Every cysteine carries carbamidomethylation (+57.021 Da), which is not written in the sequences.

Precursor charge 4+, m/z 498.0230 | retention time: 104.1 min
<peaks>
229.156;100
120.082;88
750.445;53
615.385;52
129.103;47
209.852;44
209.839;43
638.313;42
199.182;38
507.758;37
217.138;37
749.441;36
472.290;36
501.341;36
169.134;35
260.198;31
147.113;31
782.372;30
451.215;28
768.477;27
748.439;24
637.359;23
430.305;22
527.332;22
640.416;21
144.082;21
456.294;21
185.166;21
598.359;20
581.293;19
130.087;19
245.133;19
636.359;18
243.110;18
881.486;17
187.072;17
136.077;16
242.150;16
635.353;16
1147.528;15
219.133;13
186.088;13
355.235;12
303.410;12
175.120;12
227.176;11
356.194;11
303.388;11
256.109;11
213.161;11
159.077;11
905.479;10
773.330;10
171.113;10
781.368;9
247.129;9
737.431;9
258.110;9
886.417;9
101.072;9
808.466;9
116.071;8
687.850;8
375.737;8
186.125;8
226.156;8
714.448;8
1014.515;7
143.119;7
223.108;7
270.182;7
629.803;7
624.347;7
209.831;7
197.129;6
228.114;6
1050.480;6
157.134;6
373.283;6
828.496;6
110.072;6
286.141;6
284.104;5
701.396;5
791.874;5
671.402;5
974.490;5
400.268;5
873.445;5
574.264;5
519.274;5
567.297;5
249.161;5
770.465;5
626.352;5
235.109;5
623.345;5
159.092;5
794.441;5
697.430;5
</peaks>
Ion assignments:
147.113 → y1
260.198 → y2
373.283 → y3
430.305 → y4
501.341 → y5
615.385 → y6
714.448 → y7
828.496 → y8
226.156 → b2
451.215 → b8^2+
1014.515 → b9
507.758 → b9^2+
581.293 → b10^2+
638.313 → b11^2+
687.850 → b12^2+
129.103 → y1-H2O
130.087 → y1-NH3
598.359 → y6-NH3
697.430 → y7-NH3
629.803 → b11-NH3^2+
242.150 → AGI internal
243.110 → NAG internal
356.194 → NAGI internal
120.082 → Imm-F
Peptide call: KPGMTRDDLFNVNAGIIK - 99%
Monoisotopic mass: 1988.0513 Da; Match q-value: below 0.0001; Source protein: Malate dehydrogenase, mitochondrial (Mdh2, Q9VEB1); Residues: 105-122; Protein's organism: Drosophila melanogaster; Order taken from the database: K1-P2, G3-D8
Likely interfering peptide: LIQLAPALR (2+, m/z 497.83): y1 175.120, b2 227.176, b3 355.235, y4 456.294, y5 527.332, y6 640.416, y7 768.477

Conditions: Material from Drosophila melanogaster was analysed. Protein cleavage by trypsin. For these spectra the fragmentation method was HCD.